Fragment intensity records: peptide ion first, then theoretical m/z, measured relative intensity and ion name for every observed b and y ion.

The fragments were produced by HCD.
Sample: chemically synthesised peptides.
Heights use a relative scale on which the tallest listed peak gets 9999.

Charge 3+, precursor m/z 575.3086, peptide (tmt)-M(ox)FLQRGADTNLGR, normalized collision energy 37
ion 175.119: 5361 [y1]
ion 232.140: 870 [y2]
ion 345.224: 724 [y3]
ion 377.206: 580 [b1]
ion 459.267: 1305 [y4]
ion 480.254: 580 [y9²⁺]
ion 524.274: 1594 [b2]
ion 544.284: 580 [y10²⁺]
ion 560.315: 9999 [y5]
ion 582.805: 1449 [b8²⁺]
ion 633.329: 290 [b9²⁺]
ion 637.358: 1014 [b3]
ion 674.360: 2754 [y12²⁺]
ion 675.342: 2610 [y6]
ion 690.351: 1305 [b10²⁺]
ion 746.379: 1305 [y7]
ion 765.417: 290 [b4]
ion 775.403: 435 [b12²⁺]
ion 803.401: 5654 [y8]

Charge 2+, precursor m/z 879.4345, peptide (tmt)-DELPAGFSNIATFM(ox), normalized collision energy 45
ion 166.053: 8197 [y1]
ion 313.122: 3200 [y2]
ion 345.197: 5297 [b1]
ion 474.240: 9999 [b2]
ion 587.324: 9901 [b3]
ion 684.377: 1200 [b4]
ion 755.414: 3300 [b5]
ion 812.435: 5400 [b6]
ion 959.504: 700 [b7]
ion 1046.536: 400 [b8]
ion 1160.578: 1000 [b9]

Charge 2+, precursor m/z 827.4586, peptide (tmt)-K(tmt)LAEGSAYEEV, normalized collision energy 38
ion 118.086: 600 [y1]
ion 247.129: 300 [y2]
ion 376.171: 100 [y3]
ion 479.310: 1500 [b5²⁺]
ion 522.826: 7900 [b6²⁺]
ion 558.345: 9999 [b7²⁺]
ion 587.428: 1400 [b1]
ion 639.877: 5097 [b8²⁺]
ion 700.512: 600 [b2]
ion 704.398: 5698 [b9²⁺]
ion 768.919: 2400 [b10²⁺]
ion 771.549: 700 [b3]
ion 900.592: 800 [b4]
ion 957.613: 500 [b5]
ion 1044.645: 1200 [b6]
ion 1115.682: 1400 [b7]
ion 1278.746: 500 [b8]
ion 1407.788: 300 [b9]

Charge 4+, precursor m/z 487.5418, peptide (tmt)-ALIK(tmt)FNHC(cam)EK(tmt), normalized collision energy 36
ion 301.207: 600 [b1]
ion 333.178: 900 [y3²⁺]
ion 376.276: 3601 [y1]
ion 401.708: 1400 [y4²⁺]
ion 414.291: 1200 [b2]
ion 428.273: 1200 [b7³⁺]
ion 442.820: 3999 [b4²⁺]
ion 458.729: 100 [y5²⁺]
ion 481.616: 300 [b8³⁺]
ion 505.318: 4899 [y2]
ion 516.354: 2600 [b5²⁺]
ion 524.630: 200 [b9³⁺]
ion 527.375: 400 [b3]
ion 573.376: 9999 [b6²⁺]
ion 641.905: 1500 [b7²⁺]
ion 665.349: 5400 [y3]
ion 802.408: 400 [y4]
ion 1145.745: 100 [b6]

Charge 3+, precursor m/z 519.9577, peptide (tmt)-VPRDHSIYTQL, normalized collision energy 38
ion 132.102: 2500 [y1]
ion 260.160: 300 [y2]
ion 329.239: 1200 [b1]
ion 349.213: 1200 [b4²⁺]
ion 361.208: 200 [y3]
ion 417.743: 1200 [b5²⁺]
ion 461.259: 7699 [b6²⁺]
ion 517.801: 9999 [b7²⁺]
ion 599.333: 6699 [b8²⁺]
ion 649.856: 1800 [b9²⁺]
ion 697.419: 600 [b4]
ion 713.886: 800 [b10²⁺]
ion 921.510: 200 [b6]
ion 1034.594: 200 [b7]

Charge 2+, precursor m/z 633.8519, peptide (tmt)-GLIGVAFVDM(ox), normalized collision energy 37
ion 166.053: 2600 [y1]
ion 281.080: 4299 [y2]
ion 287.192: 300 [b1]
ion 380.149: 500 [y3]
ion 400.276: 1400 [b2]
ion 513.360: 1600 [b3]
ion 527.217: 100 [y4]
ion 570.381: 4299 [b4]
ion 669.450: 5800 [b5]
ion 740.487: 9999 [b6]
ion 887.555: 4699 [b7]
ion 986.624: 600 [b8]
ion 1101.651: 600 [b9]

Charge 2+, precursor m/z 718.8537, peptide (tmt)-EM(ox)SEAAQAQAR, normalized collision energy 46
ion 175.119: 9999 [y1]
ion 246.156: 1700 [y2]
ion 359.213: 5200 [b1]
ion 374.215: 1000 [y3]
ion 445.252: 1600 [y4]
ion 573.310: 900 [y5]
ion 593.280: 700 [b3]
ion 644.347: 2199 [y6]
ion 715.385: 3000 [y7]
ion 722.323: 1100 [b4]
ion 793.360: 1500 [b5]
ion 844.427: 3601 [y8]
ion 864.397: 900 [b6]
ion 931.459: 3000 [y9]

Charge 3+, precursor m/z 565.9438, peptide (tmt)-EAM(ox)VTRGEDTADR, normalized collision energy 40
ion 175.119: 9999 [y1]
ion 290.146: 400 [y2]
ion 359.213: 1700 [b1]
ion 361.183: 600 [y3]
ion 430.250: 2400 [b2]
ion 460.215: 1899 [y8²⁺]
ion 462.231: 5600 [y4]
ion 467.255: 100 [b6²⁺]
ion 510.739: 400 [y9²⁺]
ion 617.800: 1000 [b9²⁺]
ion 668.324: 300 [b10²⁺]
ion 676.354: 300 [b4]
ion 703.843: 100 [b11²⁺]
ion 706.300: 600 [y6]
ion 761.356: 400 [b12²⁺]
ion 763.322: 3601 [y7]
ion 777.401: 100 [b5]

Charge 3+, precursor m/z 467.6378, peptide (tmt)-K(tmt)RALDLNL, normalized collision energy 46
ion 132.102: 2816 [y1]
ion 246.145: 282 [y2]
ion 294.218: 1127 [b1²⁺]
ion 372.268: 2254 [b2²⁺]
ion 407.787: 2395 [b3²⁺]
ion 464.329: 2675 [b4²⁺]
ion 521.842: 9999 [b5²⁺]
ion 578.384: 282 [b6²⁺]
ion 587.428: 422 [b1]
ion 635.406: 141 [b7²⁺]
ion 743.529: 141 [b2]
ion 814.566: 422 [b3]
ion 1042.677: 282 [b5]

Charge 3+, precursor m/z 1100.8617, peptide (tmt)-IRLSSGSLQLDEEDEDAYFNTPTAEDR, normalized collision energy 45
ion 175.119: 9999 [y1]
ion 250.181: 500 [b2²⁺]
ion 290.146: 4799 [y2]
ion 343.254: 1700 [b1]
ion 344.667: 100 [y6²⁺]
ion 350.239: 100 [b4²⁺]
ion 393.755: 300 [b5²⁺]
ion 419.188: 1000 [y3]
ion 422.266: 700 [b6²⁺]
ion 465.782: 3798 [b7²⁺]
ion 490.226: 1800 [y4]
ion 499.355: 1400 [b2]
ion 522.324: 2500 [b8²⁺]
ion 586.353: 7499 [b9²⁺]
ion 591.273: 1400 [y5]
ion 612.439: 300 [b3]
ion 642.896: 900 [b10²⁺]
ion 688.326: 6098 [y6]
ion 699.471: 400 [b4]
ion 700.409: 6801 [b11²⁺]
ion 764.930: 1000 [b12²⁺]
ion 786.503: 500 [b5]
ion 789.374: 1500 [y7]
ion 829.452: 500 [b13²⁺]
ion 843.525: 1200 [b6]
ion 886.965: 1300 [b14²⁺]
ion 903.417: 1999 [y8]
ion 930.557: 4299 [b7]
ion 951.486: 200 [b15²⁺]
ion 1009.000: 1100 [b16²⁺]
ion 1043.641: 3701 [b8]
ion 1050.485: 2500 [y9]
ion 1171.700: 2900 [b9]
ion 1213.548: 1300 [y10]
ion 1399.811: 1700 [b11]
ion 1772.923: 200 [b14]

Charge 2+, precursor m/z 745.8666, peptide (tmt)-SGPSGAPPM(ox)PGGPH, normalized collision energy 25
ion 156.077: 500 [y1]
ion 253.130: 3401 [y2]
ion 310.151: 1500 [y3]
ion 317.202: 800 [b1]
ion 367.172: 200 [y4]
ion 374.224: 600 [b2]
ion 464.225: 9999 [y5]
ion 558.308: 300 [b4]
ion 611.261: 100 [y6]
ion 615.330: 500 [b5]
ion 686.367: 7099 [b6]
ion 708.313: 400 [y7]
ion 783.420: 400 [b7]
ion 805.366: 3999 [y8]
ion 876.403: 300 [y9]
ion 933.425: 200 [y10]
ion 1027.508: 4599 [b9]
ion 1181.582: 600 [b11]
ion 1238.604: 1300 [b12]

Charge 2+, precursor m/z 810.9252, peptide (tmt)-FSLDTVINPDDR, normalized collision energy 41
ion 175.119: 8900 [y1]
ion 290.146: 9999 [y2]
ion 377.239: 2500 [b1]
ion 405.173: 200 [y3]
ion 464.271: 2500 [b2]
ion 502.226: 1600 [y4]
ion 577.355: 900 [b3]
ion 616.269: 700 [y5]
ion 692.382: 5400 [b4]
ion 729.353: 500 [y6]
ion 793.429: 3701 [b5]
ion 828.421: 400 [y7]
ion 892.498: 1999 [b6]
ion 929.469: 2199 [y8]
ion 1005.582: 500 [b7]
ion 1044.496: 400 [y9]
ion 1119.625: 300 [b8]
ion 1157.580: 200 [y10]
ion 1244.612: 400 [y11]
ion 1446.731: 200 [b11]

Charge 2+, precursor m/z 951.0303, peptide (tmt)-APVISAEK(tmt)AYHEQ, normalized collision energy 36
ion 301.207: 9999 [b1]
ion 398.260: 800 [b2]
ion 413.178: 2199 [y3]
ion 497.328: 2300 [b3]
ion 576.241: 400 [y4]
ion 610.413: 1700 [b4]
ion 627.895: 1400 [b8²⁺]
ion 647.278: 500 [y5]
ion 663.413: 2400 [b9²⁺]
ion 697.445: 900 [b5]
ion 702.870: 500 [y10²⁺]
ion 744.945: 2099 [b10²⁺]
ion 768.482: 500 [b6]
ion 800.930: 1300 [y12²⁺]
ion 813.474: 2700 [b11²⁺]
ion 877.996: 1800 [b12²⁺]
ion 897.524: 900 [b7]
ion 1004.536: 1100 [y6]
ion 1133.579: 500 [y7]
ion 1204.616: 600 [y8]
ion 1254.782: 600 [b8]
ion 1291.648: 1500 [y9]
ion 1404.732: 700 [y10]
ion 1488.883: 300 [b10]
ion 1600.853: 2099 [y12]

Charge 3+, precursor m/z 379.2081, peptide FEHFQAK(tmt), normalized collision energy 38
ion 207.592: 200 [b3²⁺]
ion 224.160: 100 [y2²⁺]
ion 376.276: 9999 [y1]
ion 414.177: 5898 [b3]
ion 430.253: 300 [y5²⁺]
ion 447.313: 7499 [y2]
ion 561.246: 300 [b4]
ion 575.371: 1700 [y3]
ion 722.440: 1800 [y4]